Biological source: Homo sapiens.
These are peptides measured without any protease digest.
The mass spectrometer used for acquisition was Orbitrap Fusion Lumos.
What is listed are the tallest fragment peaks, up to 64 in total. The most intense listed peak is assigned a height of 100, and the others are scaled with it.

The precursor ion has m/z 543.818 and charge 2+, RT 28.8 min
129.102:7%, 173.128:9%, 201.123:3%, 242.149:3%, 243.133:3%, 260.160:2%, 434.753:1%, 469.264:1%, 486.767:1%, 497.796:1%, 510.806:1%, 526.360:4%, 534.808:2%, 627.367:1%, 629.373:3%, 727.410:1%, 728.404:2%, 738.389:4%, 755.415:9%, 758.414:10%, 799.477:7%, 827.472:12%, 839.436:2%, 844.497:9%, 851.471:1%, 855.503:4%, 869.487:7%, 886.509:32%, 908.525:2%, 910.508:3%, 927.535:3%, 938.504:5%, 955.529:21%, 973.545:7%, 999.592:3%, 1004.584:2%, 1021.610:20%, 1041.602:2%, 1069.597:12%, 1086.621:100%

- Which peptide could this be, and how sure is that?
  SLKERNVQL [confident, 99%]

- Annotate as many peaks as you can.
  a2 = 173.128; b2 = 201.123; y2-H2O = 242.149; y2-NH3 = 243.133; y2 = 260.160; y7-H2O^2+ = 434.753; b8-H2O^2+ = 469.264; p-H2O^2+ = 534.808; y5 = 629.373; b6 = 728.404; y6 = 758.414; a7 = 799.477; b7 = 827.472; y7-NH3 = 869.487; y7 = 886.509; a8 = 927.535; b8-NH3 = 938.504; b8 = 955.529; y8 = 999.592; p = 1086.621

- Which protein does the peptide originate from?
  Multicilin (MCIDAS, D6RGH6), residues 216 to 224.